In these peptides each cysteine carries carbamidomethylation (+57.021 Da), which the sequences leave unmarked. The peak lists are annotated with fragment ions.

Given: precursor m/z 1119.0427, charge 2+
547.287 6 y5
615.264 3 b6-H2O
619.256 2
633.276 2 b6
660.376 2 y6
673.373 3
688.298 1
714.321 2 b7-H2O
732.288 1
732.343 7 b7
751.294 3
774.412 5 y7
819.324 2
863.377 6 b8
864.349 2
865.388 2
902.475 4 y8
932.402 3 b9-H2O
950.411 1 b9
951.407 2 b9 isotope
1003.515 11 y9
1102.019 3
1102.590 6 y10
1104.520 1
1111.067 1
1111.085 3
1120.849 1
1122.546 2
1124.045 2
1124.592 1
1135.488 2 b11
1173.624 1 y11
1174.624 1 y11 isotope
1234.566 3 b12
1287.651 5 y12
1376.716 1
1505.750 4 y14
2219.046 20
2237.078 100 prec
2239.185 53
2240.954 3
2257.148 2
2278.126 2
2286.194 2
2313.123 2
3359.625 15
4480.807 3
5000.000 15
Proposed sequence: LSSDTEVMSNAVTQNISDGLR, probability 99%
PTMs: none | Mass error: +3.0 ppm | Matched intensity: 55% | Precursor neutral mass: 2236.071 Da

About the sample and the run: The material is from Adineta vaga. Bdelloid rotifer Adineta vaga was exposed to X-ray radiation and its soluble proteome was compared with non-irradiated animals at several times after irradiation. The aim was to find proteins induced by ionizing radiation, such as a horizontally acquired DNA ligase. Experimental condition: material: whole animal soluble protein extract. Cleavage enzyme: trypsin. For these measurements the instrument was timsTOF Pro.